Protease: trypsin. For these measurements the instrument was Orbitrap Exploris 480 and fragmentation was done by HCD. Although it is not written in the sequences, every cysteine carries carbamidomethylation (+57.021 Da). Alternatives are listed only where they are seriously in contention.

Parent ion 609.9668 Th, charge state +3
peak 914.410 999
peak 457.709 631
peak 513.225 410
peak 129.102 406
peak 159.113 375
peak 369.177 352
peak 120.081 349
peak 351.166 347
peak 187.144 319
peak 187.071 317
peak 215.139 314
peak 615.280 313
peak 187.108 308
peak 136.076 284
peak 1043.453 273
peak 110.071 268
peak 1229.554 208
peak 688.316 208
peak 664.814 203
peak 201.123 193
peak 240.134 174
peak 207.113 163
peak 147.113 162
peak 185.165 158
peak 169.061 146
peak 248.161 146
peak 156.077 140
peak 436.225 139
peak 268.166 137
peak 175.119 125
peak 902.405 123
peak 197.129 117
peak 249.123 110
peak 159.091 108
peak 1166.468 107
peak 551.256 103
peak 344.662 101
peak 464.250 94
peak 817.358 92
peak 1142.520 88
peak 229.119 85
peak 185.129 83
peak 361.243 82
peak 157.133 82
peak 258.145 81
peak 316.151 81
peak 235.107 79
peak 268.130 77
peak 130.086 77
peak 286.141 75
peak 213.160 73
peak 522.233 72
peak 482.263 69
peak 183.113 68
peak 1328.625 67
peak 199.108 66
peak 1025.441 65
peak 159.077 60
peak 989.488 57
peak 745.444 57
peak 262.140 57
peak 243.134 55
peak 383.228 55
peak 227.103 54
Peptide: EGVTLVSVEPEHDFNR (confident, 99%)
Theoretical neutral mass: 1826.8799 Da
Precursor mass error: -0.7 ppm
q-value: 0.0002
Precursor neutral mass: 1826.879 Da
Order taken from the database: E1-G2, T4-L5, F14-N15
Fragment annotation: {"914.410": "y7", "457.709": "y7^2+", "513.225": "y8-H2O^2+", "159.113": "internal VS-CO", "369.177": "b4-H2O", "120.081": "immonium F", "187.144": "internal TL-CO", "187.071": "b2", "215.139": "internal TL", "615.280": "y10^2+", "187.108": "internal VS", "1043.453": "y8", "110.071": "immonium H", "1229.554": "y10", "688.316": "y5", "664.814": "y11^2+", "201.123": "internal VT", "185.165": "internal LV-CO", "169.061": "b2-H2O", "436.225": "y3", "175.119": "y1", "197.129": "internal TL-H2O", "551.256": "y4", "344.662": "y5^2+", "817.358": "y6", "1142.520": "y9", "229.119": "internal VE", "258.145": "a3", "316.151": "internal SVE", "268.130": "b3-H2O", "286.141": "b3", "213.160": "internal LV", "522.233": "y8^2+", "482.263": "b5-H2O", "183.113": "internal VT-H2O", "1328.625": "y11", "199.108": "internal EP-CO", "1025.441": "y8-H2O", "159.077": "a2", "227.103": "internal EP"}